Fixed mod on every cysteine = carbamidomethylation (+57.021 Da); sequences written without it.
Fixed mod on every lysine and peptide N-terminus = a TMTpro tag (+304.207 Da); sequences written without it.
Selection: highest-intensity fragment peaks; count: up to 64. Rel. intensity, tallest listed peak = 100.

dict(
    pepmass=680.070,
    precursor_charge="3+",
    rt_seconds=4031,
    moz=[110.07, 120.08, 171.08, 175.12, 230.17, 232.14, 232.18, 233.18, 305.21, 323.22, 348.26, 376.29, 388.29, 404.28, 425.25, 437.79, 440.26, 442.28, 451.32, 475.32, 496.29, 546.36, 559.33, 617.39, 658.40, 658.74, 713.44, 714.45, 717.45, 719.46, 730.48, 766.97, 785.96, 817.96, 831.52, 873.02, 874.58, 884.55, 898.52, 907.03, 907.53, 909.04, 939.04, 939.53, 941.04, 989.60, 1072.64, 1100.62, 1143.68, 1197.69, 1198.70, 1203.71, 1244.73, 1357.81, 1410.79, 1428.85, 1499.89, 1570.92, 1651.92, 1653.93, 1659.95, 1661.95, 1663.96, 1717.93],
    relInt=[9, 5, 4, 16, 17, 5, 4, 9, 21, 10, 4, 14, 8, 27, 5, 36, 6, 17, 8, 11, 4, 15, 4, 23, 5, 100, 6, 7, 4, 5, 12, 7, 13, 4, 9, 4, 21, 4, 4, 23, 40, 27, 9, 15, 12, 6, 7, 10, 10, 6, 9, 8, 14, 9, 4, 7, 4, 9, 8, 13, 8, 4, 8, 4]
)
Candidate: VAAALTAM(ox)DKPLGR
Chance of being right: 0.99
PTMs: oxidation on M8 | Chemical formula: C77[13C]14H158N20[15N]4O25S | Theoretical neutral mass: 2037.1902 Da | Share of listed intensity explained: 57% | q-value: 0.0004 | Protein: Thymidine phosphorylase (TYMP, P19971) | Species: Homo sapiens | Measured neutral mass: 2037.188 Da
Assignments:
mz,ion
175.12,y1
232.14,y2
305.21,cleaved tag
376.29,a1
404.28,b1
425.25,y4-NH3
437.79,y5++
442.28,y4
475.32,b2
546.36,b3
617.39,b4
658.74,p-CH4SO+++
730.48,b5
785.96,y13-CH4SO++
817.96,y13++
831.52,b6
874.58,y5
884.55,b7-H2O
989.60,y6
1072.64,y7-CH4SO
1100.62,b9-CH4SO
1143.68,y8-CH4SO
1244.73,y9-CH4SO
1357.81,y10-CH4SO
1428.85,y11-CH4SO
1499.89,y12-CH4SO
1570.92,y13-CH4SO

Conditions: The sample material stems from Homo sapiens. The proteins were cleaved with trypsin. Acquired on Orbitrap Exploris 480 with HCD.